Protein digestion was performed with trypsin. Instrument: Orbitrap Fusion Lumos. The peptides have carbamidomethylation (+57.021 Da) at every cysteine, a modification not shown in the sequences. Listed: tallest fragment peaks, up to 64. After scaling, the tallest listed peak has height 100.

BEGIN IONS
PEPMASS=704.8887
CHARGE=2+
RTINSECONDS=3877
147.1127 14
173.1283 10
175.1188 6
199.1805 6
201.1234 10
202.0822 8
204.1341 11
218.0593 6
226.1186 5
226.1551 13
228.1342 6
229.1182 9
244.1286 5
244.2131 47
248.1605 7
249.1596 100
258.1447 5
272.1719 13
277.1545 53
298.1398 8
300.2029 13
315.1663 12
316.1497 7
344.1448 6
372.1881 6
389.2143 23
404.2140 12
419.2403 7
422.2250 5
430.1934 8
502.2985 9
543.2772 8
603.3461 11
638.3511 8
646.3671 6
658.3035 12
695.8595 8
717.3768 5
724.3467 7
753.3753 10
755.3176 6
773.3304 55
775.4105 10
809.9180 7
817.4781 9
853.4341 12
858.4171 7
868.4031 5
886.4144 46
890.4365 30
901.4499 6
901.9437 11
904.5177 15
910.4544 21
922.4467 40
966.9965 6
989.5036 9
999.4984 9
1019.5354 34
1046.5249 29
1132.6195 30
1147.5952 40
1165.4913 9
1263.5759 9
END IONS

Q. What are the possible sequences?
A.
  YLIDSITTINQK, 99%

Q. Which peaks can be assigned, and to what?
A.
y1 147.11
a2 249.16
y2-17 258.14
b2 277.15
internal-IDS-18 298.14
internal-IDS 316.15
y3-17 372.19
y3 389.21
y4 502.30
y5 603.35
y7 817.48
y8 904.52
y9 1019.54
y10 1132.62
Likely also present: FGCGVDENLFPR, charge 2, m/z 705.83; its peaks: y1 175.12, y2 272.17, y3 419.24, y5 646.37, y6 775.41, y7 890.44, y8 989.50, y9 1046.52, y11 1263.58